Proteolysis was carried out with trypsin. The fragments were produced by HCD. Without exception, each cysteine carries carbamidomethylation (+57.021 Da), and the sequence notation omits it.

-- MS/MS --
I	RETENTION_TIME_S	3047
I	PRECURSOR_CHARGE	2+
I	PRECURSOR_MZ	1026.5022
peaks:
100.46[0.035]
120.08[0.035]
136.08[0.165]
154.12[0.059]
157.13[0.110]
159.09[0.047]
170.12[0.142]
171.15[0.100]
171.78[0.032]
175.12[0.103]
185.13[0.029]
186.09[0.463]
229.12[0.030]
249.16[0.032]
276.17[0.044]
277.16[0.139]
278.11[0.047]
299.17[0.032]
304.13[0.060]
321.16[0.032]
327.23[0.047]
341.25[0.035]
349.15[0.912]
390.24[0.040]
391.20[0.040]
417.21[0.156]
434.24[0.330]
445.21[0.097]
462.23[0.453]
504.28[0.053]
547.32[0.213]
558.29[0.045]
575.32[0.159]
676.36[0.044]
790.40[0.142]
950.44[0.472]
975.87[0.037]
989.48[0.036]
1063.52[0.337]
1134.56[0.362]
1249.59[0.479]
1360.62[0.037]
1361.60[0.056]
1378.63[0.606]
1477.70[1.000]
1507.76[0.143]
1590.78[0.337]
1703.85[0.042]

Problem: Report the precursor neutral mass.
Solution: 2050.990 Da, calculated as (m/z − 1.00728) × 2.

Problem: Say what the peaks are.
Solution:
136.08: imm. Y
157.13: AI-CO internal
175.12: y(1)
185.13: AI internal
186.09: b(2)
229.12: VE internal
249.16: YL-CO internal
276.17: y(2)
277.16: YL internal
278.11: NY internal
321.16: a(3)
349.15: b(3)
390.24: YLI internal
391.20: NYL internal
417.21: y(4)-NH3
434.24: y(4)
445.21: b(4)-NH3
462.23: b(4)
504.28: NYLI internal
547.32: y(5)
558.29: b(5)-NH3
575.32: b(5)
676.36: y(6)
790.40: y(7)
950.44: y(8)
989.48: b(9)
1063.52: y(9)
1134.56: y(10)
1249.59: y(11)
1360.62: y(12)-H2O
1361.60: y(12)-NH3
1378.63: y(12)
1477.70: y(13)
1590.78: y(14)
1703.85: y(15)

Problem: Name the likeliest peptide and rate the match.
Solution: ANYLIVEDAICNELGTTR
Confidence: near certain

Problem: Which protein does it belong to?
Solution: Probable C-mannosyltransferase DPY19L4 (Dpy19l4, A2AJQ3), residues 637 to 654.

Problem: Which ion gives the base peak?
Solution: m/z 1477.70: y(13), the last 13 residues (VEDAICNELGTTR), charge 1+.

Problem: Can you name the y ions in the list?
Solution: y1, y2, y4, y5, y6, y7, y8, y9, y10, y11, y12, y13, y14 and y15.